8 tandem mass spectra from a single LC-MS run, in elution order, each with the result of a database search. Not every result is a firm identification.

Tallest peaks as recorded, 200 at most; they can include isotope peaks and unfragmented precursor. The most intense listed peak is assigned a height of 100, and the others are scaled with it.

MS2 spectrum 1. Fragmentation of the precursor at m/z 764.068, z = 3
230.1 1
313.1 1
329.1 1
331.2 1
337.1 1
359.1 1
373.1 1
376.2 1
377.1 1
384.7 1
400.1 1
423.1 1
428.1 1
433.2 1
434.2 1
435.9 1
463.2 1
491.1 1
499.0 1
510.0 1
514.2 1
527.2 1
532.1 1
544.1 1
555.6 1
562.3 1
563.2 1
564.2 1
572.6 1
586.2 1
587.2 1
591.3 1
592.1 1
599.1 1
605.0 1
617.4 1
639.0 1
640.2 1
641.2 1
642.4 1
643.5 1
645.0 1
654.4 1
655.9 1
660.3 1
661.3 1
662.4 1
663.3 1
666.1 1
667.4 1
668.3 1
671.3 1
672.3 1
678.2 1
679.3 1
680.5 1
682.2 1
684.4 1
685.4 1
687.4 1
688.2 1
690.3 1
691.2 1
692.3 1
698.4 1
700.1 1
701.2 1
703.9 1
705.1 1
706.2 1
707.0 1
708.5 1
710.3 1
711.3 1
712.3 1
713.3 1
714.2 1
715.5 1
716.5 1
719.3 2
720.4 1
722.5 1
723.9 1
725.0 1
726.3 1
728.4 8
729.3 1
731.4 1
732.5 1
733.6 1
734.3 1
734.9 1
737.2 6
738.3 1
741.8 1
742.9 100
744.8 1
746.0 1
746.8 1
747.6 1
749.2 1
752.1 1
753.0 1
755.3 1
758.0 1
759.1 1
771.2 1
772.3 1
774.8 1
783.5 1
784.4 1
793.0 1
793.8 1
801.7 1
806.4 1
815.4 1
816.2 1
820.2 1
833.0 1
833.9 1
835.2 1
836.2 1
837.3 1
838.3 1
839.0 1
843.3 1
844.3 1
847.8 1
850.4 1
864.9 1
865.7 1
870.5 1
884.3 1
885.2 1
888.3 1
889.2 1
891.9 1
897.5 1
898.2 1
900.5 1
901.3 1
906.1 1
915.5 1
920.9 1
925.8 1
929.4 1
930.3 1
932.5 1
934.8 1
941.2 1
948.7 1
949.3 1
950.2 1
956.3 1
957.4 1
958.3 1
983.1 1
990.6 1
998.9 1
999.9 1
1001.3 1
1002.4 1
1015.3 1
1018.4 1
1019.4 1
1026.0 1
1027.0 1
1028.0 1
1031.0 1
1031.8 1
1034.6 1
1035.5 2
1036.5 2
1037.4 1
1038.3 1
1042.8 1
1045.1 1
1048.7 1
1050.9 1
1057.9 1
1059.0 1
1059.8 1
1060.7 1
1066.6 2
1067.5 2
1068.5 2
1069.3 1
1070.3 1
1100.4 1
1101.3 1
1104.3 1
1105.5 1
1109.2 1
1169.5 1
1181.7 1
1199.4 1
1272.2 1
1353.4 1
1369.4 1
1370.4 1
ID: [TMT6plex]-M[Oxidation]NNTENC[Carbamidomethyl]YK[TMT6plex]VEGK[TMT6plex] (60%)
Assigned peaks:
y8^2 728.4
y8-H2O^2 719.3

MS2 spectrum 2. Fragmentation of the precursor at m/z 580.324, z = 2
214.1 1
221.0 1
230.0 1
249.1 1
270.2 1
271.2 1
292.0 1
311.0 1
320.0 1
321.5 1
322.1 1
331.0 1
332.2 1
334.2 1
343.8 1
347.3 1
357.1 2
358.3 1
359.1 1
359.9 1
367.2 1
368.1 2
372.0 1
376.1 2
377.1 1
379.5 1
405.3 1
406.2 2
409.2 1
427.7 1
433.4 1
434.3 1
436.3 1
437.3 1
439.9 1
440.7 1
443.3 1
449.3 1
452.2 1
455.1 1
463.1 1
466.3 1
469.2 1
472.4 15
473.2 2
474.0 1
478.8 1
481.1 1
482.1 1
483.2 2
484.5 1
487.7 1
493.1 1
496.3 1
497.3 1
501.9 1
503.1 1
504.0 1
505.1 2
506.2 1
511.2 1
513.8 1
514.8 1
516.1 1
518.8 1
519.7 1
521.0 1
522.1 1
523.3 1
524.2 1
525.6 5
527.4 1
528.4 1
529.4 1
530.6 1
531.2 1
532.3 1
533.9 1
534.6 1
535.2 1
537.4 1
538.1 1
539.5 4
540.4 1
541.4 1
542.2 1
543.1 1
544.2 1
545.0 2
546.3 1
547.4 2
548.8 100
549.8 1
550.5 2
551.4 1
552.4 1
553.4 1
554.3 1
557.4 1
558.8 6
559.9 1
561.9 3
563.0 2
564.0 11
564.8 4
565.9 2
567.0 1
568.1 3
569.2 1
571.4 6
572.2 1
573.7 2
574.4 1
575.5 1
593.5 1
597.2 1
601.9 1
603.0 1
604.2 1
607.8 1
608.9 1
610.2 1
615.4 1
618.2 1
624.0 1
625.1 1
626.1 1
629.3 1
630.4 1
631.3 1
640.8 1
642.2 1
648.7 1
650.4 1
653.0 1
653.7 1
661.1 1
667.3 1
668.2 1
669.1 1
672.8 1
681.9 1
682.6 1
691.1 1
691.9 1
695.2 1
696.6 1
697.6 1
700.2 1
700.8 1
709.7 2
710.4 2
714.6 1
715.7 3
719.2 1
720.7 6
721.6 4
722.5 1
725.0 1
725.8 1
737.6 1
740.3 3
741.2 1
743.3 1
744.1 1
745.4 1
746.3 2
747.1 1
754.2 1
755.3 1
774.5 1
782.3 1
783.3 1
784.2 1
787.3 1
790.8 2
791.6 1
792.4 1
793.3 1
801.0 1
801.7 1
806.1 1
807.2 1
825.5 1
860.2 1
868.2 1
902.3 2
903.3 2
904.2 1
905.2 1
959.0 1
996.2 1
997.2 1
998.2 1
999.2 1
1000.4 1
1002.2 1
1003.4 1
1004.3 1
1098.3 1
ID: not identified

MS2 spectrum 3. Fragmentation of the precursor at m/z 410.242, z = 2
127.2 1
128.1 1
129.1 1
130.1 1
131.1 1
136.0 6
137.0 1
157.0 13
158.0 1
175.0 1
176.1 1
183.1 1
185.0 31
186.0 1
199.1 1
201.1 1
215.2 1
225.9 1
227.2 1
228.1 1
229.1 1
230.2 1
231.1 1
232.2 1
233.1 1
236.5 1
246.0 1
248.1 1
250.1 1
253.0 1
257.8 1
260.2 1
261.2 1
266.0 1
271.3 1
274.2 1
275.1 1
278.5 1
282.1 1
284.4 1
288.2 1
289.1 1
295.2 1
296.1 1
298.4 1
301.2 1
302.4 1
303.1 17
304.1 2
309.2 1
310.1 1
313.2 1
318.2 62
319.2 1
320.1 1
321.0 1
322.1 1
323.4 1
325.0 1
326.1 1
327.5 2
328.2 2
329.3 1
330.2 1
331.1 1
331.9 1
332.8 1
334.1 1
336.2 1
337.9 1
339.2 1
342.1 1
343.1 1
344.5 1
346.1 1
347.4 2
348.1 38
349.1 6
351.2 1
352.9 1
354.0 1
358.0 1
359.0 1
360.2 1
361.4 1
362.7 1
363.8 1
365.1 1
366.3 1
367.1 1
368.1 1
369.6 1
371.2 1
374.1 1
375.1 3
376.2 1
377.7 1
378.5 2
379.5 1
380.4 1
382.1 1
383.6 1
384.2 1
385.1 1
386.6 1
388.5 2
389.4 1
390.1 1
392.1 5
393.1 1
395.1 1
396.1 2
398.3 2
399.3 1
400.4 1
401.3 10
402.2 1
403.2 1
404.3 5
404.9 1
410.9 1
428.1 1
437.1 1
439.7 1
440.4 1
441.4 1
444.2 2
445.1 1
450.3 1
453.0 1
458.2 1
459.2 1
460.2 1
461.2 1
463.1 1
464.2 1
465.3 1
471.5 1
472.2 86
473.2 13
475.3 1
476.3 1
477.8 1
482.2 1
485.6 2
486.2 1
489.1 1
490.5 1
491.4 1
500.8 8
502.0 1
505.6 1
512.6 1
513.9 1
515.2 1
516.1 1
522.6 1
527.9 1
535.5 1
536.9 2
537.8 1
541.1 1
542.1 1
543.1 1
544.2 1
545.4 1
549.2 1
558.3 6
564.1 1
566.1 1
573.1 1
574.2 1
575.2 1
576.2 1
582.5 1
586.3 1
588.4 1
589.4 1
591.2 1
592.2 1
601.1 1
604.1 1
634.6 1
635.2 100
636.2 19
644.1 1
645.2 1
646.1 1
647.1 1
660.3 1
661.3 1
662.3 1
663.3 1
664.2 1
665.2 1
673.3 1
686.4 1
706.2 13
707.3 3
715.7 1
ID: [Acetyl]-LAAFISR (25%)
Assigned peaks:
y1-H2O 157.0
precursor-H2O^2 401.3
b5 558.3
y3 375.1

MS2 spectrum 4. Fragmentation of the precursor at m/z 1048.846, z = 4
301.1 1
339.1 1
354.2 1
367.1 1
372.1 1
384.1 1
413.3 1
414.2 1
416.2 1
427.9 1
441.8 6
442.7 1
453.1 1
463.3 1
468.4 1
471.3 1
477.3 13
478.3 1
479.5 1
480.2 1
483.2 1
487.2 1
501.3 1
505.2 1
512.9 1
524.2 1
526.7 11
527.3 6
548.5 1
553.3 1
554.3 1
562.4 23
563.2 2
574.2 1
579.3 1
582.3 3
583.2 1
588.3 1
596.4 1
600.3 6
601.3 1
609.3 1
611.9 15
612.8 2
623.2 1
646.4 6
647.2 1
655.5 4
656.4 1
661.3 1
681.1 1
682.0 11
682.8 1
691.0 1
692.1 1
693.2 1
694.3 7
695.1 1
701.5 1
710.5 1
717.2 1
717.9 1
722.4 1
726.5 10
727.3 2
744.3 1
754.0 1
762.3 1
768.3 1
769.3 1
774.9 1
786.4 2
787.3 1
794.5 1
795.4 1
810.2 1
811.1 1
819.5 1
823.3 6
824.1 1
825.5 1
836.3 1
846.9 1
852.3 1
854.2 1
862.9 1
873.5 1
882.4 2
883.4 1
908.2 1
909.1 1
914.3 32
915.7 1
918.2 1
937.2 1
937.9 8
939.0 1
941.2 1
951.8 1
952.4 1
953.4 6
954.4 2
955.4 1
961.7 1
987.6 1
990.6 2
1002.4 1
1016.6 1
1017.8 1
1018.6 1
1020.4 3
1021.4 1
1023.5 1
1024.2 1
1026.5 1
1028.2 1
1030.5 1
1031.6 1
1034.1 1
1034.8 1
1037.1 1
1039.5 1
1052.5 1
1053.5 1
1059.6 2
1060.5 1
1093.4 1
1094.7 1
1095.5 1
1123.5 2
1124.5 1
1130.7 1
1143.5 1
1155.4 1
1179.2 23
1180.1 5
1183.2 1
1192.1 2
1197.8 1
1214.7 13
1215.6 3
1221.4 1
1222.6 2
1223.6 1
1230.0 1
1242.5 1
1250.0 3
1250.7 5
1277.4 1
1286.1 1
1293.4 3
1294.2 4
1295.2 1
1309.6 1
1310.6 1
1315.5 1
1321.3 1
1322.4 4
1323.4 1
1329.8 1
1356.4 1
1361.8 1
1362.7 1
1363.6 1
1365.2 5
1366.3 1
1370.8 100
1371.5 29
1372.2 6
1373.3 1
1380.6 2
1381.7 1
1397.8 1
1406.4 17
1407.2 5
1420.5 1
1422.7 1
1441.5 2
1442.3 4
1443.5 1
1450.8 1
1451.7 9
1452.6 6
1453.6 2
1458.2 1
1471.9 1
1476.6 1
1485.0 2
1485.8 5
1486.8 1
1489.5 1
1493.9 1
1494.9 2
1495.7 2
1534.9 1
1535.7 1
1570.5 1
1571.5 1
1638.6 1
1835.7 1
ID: unidentified

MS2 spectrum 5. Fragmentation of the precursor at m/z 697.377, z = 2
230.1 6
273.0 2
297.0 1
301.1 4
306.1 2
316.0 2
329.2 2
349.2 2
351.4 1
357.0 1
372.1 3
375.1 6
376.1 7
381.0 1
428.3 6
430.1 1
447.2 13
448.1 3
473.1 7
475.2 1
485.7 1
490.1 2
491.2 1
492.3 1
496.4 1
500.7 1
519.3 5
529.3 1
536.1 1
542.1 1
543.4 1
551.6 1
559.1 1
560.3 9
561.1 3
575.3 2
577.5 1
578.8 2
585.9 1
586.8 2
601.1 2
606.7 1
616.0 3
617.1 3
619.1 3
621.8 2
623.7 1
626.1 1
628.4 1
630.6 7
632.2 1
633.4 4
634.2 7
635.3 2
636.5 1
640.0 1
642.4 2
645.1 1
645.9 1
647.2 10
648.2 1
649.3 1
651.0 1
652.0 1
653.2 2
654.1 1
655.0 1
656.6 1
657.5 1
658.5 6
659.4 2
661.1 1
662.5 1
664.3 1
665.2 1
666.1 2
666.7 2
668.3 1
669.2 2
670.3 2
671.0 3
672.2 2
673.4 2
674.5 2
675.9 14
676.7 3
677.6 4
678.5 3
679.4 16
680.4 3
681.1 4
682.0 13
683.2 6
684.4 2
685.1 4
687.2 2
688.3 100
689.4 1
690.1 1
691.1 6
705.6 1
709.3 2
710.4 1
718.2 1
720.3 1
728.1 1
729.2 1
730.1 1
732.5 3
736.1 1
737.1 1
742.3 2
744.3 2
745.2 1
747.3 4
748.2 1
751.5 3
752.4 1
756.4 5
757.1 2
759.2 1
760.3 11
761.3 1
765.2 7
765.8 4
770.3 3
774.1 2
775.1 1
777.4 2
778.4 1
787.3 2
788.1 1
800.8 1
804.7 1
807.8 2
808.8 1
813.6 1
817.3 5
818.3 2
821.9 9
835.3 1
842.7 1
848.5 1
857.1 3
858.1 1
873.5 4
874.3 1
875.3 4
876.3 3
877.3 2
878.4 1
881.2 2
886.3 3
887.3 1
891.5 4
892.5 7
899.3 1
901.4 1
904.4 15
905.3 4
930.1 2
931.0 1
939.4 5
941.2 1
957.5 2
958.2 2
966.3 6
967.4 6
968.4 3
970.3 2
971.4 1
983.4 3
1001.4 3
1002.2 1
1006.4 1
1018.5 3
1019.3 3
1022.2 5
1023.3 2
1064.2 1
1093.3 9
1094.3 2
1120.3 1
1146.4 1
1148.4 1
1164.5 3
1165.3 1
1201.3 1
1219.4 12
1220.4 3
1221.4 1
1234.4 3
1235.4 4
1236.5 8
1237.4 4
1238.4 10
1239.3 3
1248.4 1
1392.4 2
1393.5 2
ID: none found

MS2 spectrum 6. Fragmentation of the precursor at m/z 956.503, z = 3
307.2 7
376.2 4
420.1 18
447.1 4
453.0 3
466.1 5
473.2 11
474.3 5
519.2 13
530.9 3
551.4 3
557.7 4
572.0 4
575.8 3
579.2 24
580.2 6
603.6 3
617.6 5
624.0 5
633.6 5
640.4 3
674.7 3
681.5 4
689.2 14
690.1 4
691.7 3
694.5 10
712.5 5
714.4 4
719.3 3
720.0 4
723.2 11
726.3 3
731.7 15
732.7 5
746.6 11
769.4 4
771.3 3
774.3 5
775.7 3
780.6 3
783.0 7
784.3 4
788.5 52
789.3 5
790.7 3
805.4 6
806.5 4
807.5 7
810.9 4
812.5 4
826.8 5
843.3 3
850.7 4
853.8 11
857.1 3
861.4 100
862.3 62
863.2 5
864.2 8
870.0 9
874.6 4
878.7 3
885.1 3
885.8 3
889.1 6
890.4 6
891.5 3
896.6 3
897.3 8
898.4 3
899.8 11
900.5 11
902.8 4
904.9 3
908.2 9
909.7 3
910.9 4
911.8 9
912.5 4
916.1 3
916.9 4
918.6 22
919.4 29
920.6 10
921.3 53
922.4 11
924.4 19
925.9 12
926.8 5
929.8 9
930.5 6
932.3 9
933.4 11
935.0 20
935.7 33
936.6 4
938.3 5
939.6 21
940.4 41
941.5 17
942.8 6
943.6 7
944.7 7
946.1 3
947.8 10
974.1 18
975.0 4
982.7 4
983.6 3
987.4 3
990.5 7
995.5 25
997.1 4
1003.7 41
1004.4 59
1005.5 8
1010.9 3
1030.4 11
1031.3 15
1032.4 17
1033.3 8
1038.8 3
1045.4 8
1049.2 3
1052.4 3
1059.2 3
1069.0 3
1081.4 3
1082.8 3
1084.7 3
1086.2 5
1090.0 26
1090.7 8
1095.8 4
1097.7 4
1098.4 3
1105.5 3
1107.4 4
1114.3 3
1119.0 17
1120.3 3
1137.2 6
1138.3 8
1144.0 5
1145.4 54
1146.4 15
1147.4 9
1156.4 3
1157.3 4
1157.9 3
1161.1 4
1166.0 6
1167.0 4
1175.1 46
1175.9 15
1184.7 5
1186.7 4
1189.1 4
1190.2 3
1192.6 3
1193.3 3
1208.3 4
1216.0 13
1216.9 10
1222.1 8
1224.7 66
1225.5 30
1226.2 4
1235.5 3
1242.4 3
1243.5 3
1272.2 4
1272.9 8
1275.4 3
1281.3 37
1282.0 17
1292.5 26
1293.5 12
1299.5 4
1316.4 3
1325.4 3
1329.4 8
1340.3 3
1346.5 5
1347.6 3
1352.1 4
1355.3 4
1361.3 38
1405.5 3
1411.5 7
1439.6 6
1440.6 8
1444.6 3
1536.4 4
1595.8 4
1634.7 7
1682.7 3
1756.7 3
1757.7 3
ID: no peptide assigned

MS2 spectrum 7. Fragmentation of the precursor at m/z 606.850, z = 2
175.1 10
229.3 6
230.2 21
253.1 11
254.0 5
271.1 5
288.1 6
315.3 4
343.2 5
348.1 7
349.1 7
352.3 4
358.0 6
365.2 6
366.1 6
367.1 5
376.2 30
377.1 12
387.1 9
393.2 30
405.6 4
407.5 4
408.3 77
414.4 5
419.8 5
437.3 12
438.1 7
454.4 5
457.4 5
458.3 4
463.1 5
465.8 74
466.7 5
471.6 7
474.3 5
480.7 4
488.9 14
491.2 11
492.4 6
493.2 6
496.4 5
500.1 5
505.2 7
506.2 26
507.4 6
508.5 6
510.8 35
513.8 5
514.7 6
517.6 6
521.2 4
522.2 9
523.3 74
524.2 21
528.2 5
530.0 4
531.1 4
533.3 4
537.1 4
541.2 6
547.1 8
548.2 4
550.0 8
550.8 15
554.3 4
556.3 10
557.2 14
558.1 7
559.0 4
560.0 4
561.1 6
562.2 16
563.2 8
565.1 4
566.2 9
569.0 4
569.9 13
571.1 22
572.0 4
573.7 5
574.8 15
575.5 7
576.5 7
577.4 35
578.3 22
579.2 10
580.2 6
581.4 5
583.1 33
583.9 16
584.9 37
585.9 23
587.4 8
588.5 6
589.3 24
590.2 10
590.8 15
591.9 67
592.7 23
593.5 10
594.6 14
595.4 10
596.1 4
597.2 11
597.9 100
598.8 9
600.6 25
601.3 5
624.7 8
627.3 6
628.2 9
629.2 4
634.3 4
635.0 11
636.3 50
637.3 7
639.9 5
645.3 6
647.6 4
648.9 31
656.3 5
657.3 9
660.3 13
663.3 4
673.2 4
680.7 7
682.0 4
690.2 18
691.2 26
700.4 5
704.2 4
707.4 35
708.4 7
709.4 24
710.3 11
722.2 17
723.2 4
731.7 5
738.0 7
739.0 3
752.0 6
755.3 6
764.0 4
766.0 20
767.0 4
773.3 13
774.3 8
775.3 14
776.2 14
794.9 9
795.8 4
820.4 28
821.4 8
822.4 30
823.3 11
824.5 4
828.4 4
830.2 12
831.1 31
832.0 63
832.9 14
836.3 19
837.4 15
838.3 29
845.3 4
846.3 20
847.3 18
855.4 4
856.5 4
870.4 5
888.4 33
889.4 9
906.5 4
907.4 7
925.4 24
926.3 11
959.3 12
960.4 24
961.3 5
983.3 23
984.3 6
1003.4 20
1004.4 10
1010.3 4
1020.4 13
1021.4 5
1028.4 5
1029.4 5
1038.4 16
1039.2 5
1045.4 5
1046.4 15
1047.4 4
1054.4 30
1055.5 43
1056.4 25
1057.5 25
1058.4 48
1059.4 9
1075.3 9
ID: [TMT6plex]-FNSLFSLR (75%)
Assigned peaks:
precursor-H2O^2 597.9
b5-H2O 820.4
b6 925.4
y7 836.3
y6 722.2
b2 491.2
b6+i 926.3
y1 175.1
y4 522.2
y2 288.1
b2-NH3 474.3
y6+i 723.2

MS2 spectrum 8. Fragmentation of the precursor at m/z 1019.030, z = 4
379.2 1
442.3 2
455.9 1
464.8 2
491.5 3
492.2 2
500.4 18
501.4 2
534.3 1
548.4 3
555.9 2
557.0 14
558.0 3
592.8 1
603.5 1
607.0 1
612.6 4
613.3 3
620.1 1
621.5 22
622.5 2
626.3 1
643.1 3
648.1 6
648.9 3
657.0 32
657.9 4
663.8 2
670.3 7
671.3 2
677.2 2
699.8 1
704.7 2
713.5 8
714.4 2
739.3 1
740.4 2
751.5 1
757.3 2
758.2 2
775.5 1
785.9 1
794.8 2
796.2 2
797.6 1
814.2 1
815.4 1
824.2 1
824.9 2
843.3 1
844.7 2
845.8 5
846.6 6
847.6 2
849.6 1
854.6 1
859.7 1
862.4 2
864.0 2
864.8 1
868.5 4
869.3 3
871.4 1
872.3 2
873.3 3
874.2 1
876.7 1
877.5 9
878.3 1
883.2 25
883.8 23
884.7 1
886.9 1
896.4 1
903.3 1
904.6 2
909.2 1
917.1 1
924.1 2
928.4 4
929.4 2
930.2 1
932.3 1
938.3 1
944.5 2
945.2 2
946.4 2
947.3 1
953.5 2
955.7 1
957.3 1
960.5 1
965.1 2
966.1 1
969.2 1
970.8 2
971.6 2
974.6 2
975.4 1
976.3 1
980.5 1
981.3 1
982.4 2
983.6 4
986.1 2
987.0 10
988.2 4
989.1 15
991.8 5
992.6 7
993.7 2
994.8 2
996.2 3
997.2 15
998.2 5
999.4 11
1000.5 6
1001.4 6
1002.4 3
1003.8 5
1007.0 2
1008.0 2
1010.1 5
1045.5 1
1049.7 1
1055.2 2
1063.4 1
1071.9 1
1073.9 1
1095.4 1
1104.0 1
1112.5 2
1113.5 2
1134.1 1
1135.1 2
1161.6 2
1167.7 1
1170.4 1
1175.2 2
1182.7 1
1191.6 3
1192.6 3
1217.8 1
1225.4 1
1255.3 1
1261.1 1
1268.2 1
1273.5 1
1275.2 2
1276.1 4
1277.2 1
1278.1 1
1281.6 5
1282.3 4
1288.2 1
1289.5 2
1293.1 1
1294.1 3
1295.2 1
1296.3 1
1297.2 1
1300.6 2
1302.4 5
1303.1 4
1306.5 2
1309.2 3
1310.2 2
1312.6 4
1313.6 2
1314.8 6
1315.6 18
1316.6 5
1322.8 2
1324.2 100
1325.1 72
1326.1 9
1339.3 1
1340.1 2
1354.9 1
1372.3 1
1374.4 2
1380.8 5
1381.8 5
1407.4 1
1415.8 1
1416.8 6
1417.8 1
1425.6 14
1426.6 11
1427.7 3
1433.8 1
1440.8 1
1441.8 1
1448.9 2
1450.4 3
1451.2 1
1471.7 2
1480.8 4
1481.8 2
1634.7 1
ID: unknown

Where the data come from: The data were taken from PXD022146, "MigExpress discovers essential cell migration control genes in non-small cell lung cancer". The sample was obtained from Homo sapiens. Urea lysis, in-solution tryptic digestion, SepPAK cleanup, TMT10plex labelling, trimodal mixed-mode fractionation into 32 fractions; DDA multi-notch MS3 on Orbitrap Fusion Lumos, 1 h gradient per fraction. Conditions of this sample: material: cultured cells (cell lysate); medium: RPMI with 10% FBS. The digestion used trypsin. MS/MS on Orbitrap Fusion Lumos, fragmentation by CID. Fragment m/z values are accurate only to about 0.5.